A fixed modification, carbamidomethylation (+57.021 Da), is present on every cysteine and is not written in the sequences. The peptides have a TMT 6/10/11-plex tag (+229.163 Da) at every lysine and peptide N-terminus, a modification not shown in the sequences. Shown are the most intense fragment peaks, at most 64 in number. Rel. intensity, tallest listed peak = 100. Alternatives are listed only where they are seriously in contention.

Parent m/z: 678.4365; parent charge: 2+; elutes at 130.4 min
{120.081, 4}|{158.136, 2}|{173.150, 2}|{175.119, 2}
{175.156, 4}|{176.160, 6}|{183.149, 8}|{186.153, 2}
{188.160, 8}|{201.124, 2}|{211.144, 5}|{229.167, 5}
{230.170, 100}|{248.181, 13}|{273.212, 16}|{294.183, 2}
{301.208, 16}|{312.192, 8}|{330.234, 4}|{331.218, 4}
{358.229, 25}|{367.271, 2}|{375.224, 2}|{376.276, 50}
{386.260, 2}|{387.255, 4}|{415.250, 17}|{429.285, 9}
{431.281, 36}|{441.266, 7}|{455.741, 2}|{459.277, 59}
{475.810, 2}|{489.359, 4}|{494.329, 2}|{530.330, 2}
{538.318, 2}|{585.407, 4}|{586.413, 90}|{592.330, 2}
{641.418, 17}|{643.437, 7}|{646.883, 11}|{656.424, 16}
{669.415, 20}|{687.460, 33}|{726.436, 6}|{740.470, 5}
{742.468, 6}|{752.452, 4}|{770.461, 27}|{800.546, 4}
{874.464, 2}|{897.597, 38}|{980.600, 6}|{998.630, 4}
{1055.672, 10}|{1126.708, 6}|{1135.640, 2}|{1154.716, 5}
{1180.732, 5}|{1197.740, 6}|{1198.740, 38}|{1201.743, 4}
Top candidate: AGTPITPLK [0.99]
Mods: only the fixed ones
Chemical formula: C57[13C]8H112N12[15N]2O16
Calculated mass: 1354.8590 Da
Share of listed intensity explained: 73%
Cleavages seen: 8 of 8
From protein: Golgi reassembly-stacking protein 2 (GORASP2, Q9H8Y8)
Position in protein: 220-228
Species: Homo sapiens
Neutral mass: 1354.858 Da
Cleavage: one end was not made by the enzyme
Residues whose order the peaks leave open: none
Annotation: internal PI-28 = 183.149; internal PI = 211.144; whole tag = 230.170; a1 = 273.212; internal TPI-18 = 294.183; b1 = 301.208; internal TPI = 312.192; a2 = 330.234; b2 = 358.229; y1 = 376.276; a3 = 431.281; b3-18 = 441.266; b3 = 459.277; y2 = 489.359; b4-18 = 538.318; y3 = 586.413; a5 = 641.418; b5 = 669.415; y4 = 687.460; a6 = 742.468; b6-18 = 752.452; b6 = 770.461; y5 = 800.546; y6 = 897.597; b8 = 980.600; y8 = 1055.672

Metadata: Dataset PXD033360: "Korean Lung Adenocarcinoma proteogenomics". Sample source (organism): Homo sapiens. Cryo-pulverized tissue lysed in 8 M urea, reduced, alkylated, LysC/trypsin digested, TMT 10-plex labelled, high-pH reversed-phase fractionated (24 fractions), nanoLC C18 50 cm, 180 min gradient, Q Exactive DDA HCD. Experimental condition: material: lung tissue; clinical group: never-smoker lung adenocarcinoma without EGFR or ALK alteration; extract: tryptic peptides, high-pH reversed-phase fraction, global proteome; fraction: 17. Digestion: trypsin. Instrument used: Q Exactive. Fragmentation used: HCD.